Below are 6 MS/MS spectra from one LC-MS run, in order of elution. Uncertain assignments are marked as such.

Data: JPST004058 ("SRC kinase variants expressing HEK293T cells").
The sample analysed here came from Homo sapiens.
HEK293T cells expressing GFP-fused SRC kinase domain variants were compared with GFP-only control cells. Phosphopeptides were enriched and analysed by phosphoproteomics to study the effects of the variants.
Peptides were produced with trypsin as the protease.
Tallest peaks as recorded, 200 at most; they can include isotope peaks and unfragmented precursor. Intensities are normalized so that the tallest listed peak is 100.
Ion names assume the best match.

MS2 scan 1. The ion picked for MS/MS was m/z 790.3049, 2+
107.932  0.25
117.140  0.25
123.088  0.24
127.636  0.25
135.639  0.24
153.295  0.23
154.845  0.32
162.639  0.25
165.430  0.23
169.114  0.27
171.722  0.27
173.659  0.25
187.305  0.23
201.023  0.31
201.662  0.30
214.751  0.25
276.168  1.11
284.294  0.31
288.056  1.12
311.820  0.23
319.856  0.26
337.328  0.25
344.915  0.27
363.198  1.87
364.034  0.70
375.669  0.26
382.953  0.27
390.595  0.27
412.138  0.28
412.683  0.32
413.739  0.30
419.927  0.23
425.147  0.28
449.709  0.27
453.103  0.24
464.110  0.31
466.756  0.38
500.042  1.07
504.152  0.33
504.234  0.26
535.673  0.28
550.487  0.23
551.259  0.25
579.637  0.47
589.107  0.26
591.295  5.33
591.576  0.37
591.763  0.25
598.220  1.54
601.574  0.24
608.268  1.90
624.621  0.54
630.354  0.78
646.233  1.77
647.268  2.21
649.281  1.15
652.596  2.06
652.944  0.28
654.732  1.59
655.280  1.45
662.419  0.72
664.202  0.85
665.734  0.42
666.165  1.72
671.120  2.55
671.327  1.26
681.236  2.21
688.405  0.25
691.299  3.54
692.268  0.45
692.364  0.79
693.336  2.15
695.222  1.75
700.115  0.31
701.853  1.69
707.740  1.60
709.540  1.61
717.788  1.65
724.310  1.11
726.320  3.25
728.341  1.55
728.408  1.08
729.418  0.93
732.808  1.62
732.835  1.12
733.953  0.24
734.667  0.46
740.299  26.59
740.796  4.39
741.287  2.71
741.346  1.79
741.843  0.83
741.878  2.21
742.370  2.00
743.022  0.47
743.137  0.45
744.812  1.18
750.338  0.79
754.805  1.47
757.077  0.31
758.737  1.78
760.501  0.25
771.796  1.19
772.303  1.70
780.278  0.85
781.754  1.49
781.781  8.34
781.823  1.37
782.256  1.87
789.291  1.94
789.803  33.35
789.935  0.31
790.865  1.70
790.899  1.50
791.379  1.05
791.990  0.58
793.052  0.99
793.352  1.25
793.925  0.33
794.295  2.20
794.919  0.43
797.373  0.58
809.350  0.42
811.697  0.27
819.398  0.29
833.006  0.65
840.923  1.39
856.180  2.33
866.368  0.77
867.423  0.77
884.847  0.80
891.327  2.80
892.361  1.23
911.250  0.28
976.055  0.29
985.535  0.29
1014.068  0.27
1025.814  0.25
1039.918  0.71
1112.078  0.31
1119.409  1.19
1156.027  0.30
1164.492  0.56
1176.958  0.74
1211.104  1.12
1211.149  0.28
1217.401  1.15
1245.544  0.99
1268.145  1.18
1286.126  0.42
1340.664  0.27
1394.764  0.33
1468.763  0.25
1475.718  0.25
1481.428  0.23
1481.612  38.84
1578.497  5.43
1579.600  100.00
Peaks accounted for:
ion	m/z
y2	276.168
y3	363.198
y5	591.295
b4	598.220
precursor-NH3(2+)	781.781
y7-H3PO4	797.373
b7-H3PO4	891.327
b9-H3PO4	1119.409
b9	1217.401
precursor	1579.600
Top hit: RHS(ph)HSHS(ph)PMSTR (65%); or RHSHS(ph)HS(ph)PMSTR (15%); or RHS(ph)HS(ph)HSPMSTR (10%)

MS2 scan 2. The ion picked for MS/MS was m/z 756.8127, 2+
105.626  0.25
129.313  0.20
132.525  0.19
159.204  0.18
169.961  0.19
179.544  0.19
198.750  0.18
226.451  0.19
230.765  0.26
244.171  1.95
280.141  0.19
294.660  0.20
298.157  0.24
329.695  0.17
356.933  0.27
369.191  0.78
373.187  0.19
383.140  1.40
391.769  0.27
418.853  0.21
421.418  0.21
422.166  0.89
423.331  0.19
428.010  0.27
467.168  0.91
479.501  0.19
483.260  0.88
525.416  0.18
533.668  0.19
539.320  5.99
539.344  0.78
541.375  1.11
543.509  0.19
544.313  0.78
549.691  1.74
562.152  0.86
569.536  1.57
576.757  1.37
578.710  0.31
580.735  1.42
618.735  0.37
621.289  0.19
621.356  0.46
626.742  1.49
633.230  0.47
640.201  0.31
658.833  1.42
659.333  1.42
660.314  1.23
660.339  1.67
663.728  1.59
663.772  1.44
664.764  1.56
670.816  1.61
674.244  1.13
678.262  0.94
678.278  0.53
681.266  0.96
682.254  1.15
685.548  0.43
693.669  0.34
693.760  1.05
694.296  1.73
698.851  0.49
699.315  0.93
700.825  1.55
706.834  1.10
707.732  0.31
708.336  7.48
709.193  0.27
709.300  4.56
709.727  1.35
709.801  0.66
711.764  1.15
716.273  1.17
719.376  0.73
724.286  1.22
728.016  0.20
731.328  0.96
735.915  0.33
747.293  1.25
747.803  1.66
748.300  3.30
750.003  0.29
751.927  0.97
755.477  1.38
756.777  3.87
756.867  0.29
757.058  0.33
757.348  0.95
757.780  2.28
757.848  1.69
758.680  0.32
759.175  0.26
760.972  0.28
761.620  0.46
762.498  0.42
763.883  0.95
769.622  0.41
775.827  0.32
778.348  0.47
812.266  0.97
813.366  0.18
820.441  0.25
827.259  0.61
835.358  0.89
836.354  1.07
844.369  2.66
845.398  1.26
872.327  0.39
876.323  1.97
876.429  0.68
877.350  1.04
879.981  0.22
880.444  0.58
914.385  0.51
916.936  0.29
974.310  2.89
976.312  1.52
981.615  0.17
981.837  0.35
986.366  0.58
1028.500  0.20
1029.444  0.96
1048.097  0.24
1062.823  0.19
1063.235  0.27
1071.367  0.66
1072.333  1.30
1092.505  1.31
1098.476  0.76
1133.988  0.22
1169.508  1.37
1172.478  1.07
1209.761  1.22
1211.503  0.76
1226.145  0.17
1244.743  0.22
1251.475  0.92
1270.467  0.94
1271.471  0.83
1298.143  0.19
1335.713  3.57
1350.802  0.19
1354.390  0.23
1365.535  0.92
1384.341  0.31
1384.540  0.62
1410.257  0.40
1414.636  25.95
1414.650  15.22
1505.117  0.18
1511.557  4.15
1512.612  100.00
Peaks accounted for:
ion	m/z
b4-H3PO4	369.191
b4	467.168
y5	539.320
b6	678.262
b7-H3PO4	747.293
precursor-H2O(2+)	747.803
precursor-NH3(2+)	748.300
b7-H2O	827.259
y7	835.358
b8-H3PO4	876.323
b8	974.310
y9-NH3	1029.444
b9	1071.367
y12	1384.540
precursor	1512.612
Top hit: KGNS(ph)PNS(ph)EPPTPK (60%)

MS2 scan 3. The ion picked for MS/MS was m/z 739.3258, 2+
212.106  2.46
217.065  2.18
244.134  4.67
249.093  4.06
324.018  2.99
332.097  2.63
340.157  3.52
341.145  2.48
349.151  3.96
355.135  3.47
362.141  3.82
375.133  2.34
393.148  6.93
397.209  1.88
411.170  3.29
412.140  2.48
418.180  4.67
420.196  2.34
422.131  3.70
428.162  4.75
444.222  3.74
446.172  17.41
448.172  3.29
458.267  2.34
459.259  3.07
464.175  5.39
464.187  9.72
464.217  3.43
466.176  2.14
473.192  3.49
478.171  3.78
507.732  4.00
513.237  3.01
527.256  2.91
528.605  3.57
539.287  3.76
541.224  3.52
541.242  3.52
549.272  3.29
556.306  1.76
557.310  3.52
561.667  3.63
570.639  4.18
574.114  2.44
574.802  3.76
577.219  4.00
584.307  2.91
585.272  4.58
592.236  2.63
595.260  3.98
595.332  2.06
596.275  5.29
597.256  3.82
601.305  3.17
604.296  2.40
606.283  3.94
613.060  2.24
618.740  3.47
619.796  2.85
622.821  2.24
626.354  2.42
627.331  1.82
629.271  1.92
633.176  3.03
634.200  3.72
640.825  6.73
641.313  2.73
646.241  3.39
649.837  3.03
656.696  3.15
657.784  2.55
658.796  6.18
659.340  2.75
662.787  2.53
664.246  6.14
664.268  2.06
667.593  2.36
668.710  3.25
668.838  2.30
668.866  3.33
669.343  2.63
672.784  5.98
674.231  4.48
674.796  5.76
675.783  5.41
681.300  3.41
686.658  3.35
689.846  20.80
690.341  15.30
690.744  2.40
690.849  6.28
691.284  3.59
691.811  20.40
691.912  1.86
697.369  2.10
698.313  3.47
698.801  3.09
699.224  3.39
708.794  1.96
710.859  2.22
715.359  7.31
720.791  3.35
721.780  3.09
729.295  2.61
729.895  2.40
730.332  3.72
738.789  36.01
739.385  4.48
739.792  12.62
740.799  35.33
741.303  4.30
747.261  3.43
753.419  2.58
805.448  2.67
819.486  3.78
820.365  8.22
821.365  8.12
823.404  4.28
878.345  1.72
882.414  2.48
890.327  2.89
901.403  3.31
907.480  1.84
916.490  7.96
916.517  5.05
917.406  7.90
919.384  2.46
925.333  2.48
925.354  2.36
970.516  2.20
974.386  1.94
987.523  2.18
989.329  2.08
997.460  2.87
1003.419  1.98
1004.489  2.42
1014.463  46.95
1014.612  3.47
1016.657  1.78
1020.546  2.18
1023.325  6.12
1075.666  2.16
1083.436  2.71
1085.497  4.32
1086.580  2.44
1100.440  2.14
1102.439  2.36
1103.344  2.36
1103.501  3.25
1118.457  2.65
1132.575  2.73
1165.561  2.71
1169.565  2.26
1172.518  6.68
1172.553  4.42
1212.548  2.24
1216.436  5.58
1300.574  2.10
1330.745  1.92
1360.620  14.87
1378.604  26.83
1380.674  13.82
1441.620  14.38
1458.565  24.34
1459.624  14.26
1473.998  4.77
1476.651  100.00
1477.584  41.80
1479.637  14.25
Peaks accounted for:
ion	m/z
y2-NH3	244.134
b2	249.093
b4-H2O	375.133
b4	393.148
b5-H2O	446.172
y4	459.259
b5	464.175
y9(2+)	507.732
y5-NH3	539.287
y5	556.306
y12-H2O(2+)	606.283
precursor-H2O(2+)	730.332
y7	820.365
y7 iso1	821.365
y9-H3PO4	916.490
y8	917.406
y10-H3PO4	987.523
y9	1014.463
y10	1085.497
b11-H2O	1102.439
y11	1172.518
y12-NH3	1212.548
Top hit: M(ox)TGSAPPPS(ph)PTPNK (75%); or M(ox)TGSAPPPSPT(ph)PNK (20%)

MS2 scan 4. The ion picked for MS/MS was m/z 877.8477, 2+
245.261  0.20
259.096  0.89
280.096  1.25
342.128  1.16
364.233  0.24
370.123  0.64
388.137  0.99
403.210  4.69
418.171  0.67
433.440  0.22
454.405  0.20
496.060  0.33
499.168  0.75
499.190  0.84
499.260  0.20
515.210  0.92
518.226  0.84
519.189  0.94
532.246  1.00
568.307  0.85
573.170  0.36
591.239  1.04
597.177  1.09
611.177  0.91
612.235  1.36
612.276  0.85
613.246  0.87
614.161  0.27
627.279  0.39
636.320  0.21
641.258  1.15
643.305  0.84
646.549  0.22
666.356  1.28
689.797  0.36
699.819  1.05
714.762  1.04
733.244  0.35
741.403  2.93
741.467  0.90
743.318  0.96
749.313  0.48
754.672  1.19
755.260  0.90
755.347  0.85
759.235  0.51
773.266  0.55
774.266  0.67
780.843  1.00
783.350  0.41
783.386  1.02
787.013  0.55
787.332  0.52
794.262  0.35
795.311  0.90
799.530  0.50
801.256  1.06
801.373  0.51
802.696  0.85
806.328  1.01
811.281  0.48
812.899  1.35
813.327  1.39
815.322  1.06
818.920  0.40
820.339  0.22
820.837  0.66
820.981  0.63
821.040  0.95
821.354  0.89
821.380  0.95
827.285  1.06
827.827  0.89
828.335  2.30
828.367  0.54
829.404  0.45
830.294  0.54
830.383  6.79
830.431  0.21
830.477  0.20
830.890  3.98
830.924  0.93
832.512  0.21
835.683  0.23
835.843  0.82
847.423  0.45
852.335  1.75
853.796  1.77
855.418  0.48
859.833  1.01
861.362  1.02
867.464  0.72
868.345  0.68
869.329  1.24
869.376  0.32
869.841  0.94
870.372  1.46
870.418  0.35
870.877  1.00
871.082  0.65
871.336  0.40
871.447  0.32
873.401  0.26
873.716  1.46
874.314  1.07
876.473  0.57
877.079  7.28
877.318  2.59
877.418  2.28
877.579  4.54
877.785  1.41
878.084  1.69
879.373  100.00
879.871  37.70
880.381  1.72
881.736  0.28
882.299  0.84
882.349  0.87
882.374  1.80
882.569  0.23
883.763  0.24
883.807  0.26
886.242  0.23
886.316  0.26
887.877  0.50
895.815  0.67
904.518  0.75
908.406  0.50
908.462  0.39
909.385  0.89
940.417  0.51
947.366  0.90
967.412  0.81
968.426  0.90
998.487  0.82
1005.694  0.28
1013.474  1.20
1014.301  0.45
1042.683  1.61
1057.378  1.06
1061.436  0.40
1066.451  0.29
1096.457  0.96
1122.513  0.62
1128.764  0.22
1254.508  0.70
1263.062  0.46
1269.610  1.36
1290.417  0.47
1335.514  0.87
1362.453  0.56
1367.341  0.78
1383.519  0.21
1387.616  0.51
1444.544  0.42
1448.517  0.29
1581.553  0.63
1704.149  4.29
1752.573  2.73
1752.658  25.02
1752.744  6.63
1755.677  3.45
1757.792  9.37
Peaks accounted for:
ion	m/z
b2	259.096
b3-H2O	370.123
b3	388.137
y3	403.210
b4-H2O	499.168
y4-NH3	499.260
y13-H3PO4(2+)	699.819
y6	741.403
y14(2+)	813.327
y8-H3PO4	867.464
precursor-NH3(2+)	869.329
y7	908.406
b9	1014.301
b12-H3PO4	1254.508
y12-H3PO4	1269.610
b13-H2O	1448.517
Top hit: EEEEDGTGS(ph)PQLNNR (90%)

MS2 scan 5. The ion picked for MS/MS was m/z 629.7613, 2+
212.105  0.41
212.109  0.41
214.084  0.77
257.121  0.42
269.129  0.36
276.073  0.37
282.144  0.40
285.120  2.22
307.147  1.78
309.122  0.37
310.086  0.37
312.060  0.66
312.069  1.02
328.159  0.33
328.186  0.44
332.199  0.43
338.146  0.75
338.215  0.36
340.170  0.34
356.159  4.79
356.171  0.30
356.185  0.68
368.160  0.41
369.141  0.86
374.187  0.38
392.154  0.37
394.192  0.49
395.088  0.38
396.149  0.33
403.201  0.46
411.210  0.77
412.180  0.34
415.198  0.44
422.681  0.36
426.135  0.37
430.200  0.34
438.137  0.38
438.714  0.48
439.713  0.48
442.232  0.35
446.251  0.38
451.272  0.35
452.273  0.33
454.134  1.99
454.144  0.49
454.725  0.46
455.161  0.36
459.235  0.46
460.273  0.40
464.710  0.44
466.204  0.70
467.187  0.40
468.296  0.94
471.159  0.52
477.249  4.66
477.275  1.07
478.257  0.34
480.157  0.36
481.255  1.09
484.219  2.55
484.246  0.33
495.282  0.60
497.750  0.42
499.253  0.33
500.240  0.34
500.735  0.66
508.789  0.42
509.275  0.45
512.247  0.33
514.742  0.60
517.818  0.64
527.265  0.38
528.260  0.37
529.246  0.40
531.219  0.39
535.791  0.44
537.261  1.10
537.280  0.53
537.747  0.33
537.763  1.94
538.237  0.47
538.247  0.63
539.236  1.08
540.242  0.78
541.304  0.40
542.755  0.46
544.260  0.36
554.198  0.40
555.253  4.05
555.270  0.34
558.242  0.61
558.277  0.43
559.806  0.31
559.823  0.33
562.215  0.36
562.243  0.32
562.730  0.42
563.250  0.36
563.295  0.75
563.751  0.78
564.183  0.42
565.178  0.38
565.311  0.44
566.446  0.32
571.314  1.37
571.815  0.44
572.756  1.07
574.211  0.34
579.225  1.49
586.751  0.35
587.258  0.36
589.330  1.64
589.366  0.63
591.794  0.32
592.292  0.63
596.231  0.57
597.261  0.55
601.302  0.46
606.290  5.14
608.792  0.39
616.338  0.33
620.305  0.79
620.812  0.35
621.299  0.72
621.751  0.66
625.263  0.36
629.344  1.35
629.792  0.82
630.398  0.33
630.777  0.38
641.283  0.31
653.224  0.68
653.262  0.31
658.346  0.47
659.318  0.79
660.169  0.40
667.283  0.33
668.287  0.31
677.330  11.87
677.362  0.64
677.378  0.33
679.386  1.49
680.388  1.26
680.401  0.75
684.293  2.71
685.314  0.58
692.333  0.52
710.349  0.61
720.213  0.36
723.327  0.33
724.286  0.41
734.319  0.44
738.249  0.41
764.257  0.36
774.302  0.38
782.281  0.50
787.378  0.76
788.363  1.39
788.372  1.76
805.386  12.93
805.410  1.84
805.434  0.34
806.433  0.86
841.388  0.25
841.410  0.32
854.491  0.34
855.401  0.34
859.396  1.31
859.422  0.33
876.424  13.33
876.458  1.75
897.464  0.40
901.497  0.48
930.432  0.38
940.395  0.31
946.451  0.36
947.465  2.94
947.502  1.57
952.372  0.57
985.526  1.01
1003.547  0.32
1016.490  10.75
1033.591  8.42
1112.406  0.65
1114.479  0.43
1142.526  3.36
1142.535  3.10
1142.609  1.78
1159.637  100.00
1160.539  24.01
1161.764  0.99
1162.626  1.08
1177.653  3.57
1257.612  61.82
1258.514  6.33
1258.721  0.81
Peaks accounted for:
ion	m/z
b3-H3PO4	214.084
b4-H3PO4	285.120
y2	307.147
b3	312.060
b5-H3PO4	356.159
y7-H2O(2+)	394.192
y7(2+)	403.201
a5	426.135
y8-NH3(2+)	430.200
internal-S(ph)AAQ	438.137
y8(2+)	438.714
b5	454.134
y4-H2O	459.235
y4	477.249
y4 iso1	478.257
b6-H3PO4	484.219
y11-H3PO4(2+)	537.261
b7-H3PO4	555.253
b6-H2O	564.183
y5	606.290
b7	653.224
y6-H2O	659.318
y6	677.330
b8-H3PO4	684.293
b8-H2O	764.257
y7-H2O	787.378
y7-NH3	788.363
y7	805.386
y8-NH3	859.396
y8	876.424
y9-NH3	930.432
y9	947.465
b10	952.372
y10-H3PO4	1016.490
b11	1112.406
precursor	1258.514
Top hit: SGS(ph)AAQAEGLC(cam)K (80%); or S(ph)GSAAQAEGLC(cam)K (15%)

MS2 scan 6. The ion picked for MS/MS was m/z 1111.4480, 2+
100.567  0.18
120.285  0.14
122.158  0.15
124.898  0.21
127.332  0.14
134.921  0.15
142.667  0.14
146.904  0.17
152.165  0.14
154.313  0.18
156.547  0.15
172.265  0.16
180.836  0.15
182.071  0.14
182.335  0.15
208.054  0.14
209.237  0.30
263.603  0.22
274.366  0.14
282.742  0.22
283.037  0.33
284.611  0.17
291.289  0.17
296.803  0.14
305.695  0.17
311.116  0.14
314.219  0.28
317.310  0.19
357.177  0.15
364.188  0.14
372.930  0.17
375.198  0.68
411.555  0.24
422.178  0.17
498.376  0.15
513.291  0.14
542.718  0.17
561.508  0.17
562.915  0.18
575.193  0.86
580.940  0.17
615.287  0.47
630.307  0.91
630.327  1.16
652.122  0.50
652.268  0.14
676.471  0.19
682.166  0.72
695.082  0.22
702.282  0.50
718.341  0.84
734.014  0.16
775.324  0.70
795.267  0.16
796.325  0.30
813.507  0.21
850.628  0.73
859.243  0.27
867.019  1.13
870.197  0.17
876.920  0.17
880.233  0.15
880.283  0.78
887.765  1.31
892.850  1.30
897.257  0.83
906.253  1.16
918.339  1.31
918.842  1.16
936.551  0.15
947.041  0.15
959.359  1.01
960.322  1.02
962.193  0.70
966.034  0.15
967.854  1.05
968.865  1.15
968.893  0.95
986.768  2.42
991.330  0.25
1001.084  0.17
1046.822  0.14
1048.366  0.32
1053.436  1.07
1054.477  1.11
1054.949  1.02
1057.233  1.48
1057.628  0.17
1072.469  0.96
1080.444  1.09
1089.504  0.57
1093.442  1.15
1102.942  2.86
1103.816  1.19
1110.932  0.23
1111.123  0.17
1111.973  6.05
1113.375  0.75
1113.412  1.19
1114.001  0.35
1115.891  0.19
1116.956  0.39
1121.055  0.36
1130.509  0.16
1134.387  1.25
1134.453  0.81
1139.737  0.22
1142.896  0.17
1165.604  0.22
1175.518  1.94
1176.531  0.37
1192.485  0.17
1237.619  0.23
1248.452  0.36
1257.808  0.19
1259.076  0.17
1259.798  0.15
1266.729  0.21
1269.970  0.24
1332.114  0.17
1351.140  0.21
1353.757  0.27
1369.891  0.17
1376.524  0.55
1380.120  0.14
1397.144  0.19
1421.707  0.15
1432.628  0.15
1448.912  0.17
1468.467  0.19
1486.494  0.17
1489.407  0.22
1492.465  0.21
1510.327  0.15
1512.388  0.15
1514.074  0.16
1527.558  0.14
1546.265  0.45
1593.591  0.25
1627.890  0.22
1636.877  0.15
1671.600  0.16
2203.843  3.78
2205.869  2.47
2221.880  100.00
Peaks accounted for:
ion	m/z
y3	375.198
b6	630.307
y7-H3PO4	775.324
y16(2+)	918.339
y16(2+) iso1	918.842
y17-NH3(2+)	959.359
y8	960.322
y17(2+)	967.854
precursor-NH3(2+)	1102.942
y10	1134.387
b11	1175.518
b11 iso1	1176.531
Top hit: SSLVNESENQSSSSDS(ph)EAER (30%); or SSLVNESENQSSS(ph)SDSEAER (30%); or SSLVNESENQSSSS(ph)DSEAER (25%)